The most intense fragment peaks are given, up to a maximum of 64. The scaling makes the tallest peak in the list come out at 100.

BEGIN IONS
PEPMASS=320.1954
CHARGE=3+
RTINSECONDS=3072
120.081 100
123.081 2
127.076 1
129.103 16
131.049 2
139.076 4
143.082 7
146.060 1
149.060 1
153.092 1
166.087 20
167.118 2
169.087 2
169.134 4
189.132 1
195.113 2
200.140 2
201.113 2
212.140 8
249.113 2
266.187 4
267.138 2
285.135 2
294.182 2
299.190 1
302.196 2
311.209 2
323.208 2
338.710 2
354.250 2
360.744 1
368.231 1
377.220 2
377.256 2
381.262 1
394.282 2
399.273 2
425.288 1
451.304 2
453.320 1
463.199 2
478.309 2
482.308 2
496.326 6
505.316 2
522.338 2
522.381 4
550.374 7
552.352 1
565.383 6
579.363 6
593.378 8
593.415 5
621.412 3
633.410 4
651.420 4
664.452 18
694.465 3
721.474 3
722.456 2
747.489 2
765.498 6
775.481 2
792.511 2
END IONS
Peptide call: AAKKPPVTF
Confidence: 0.99
Mods: none
Monoisotopic mass: 957.5648 Da
Precursor mass error: -0.4 ppm
Cleavages seen: 6 of 8
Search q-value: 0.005
Source protein: Tripartite motif-containing protein 29 (TRIM29, Q14134)
Assignments:
imm. F 120.08
b2 143.08
y1 166.09
int(PP-CO) 167.12
int(PP) 195.11
b4²⁺ 200.14
y2 267.14
int(PPV) 294.18
int(KPP) 323.21
int(KKP) 354.25
b4-H2O 381.26
b4 399.27
int(AKKP) 425.29
int(KKPP) 451.30
b5 496.33
a6 565.38
b6 593.38
b8-H2O 775.48

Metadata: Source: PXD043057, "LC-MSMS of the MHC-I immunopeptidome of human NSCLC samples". This sample is of Homo sapiens origin. Sample details: material: lung tumor tissue; clinical group: non-small cell lung carcinoma; extract: MHC class I immunoprecipitation (W6/32), eluted peptides. Digestion enzyme: none used. Mass spectrometer: orbitrap.